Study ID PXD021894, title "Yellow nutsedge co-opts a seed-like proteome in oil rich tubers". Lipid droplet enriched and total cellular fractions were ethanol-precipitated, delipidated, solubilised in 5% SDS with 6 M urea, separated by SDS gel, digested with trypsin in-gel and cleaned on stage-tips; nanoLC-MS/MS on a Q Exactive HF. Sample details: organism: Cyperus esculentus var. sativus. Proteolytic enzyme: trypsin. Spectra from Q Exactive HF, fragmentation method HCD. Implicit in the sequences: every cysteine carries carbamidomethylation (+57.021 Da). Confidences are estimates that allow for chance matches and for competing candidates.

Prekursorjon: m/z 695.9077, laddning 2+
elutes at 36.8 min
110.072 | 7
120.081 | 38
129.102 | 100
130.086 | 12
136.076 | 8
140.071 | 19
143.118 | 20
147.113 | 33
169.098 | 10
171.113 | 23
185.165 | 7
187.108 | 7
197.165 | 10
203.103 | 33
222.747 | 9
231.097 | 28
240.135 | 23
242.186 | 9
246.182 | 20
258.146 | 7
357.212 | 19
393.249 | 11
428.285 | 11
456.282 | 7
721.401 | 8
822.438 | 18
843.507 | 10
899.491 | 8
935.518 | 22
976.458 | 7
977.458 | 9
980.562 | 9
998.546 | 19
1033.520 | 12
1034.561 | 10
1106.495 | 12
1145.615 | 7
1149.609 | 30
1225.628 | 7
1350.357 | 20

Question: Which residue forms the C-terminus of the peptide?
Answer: Lysine (K)

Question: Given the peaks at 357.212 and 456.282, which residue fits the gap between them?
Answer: Subtraction gives 99.070, which matches the residue mass of valine (V) (99.068).

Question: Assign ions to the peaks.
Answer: 147.11 -> y1 +K, 246.18 -> y2 +V, 393.25 -> y3 +F, 822.44 -> y7, 935.52 -> y8 +L, 1149.61 -> y10 +DV, 242.19 -> b2 +KL, 357.21 -> b3 +D, 456.28 -> b4 +V, 899.49 -> b8, 998.55 -> b9 +V, 1145.62 -> b10 +F, 129.10 -> y1-H2O, 130.09 -> y1-NH3, 428.29 -> a4, 120.08 -> immonium F

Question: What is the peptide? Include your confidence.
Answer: KLDVLSNEVFVK
Probability: 0.90

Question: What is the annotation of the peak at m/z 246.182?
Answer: The identity of the m/z 246.182 peak is y2: the last 2 residues (VK), charge 1+.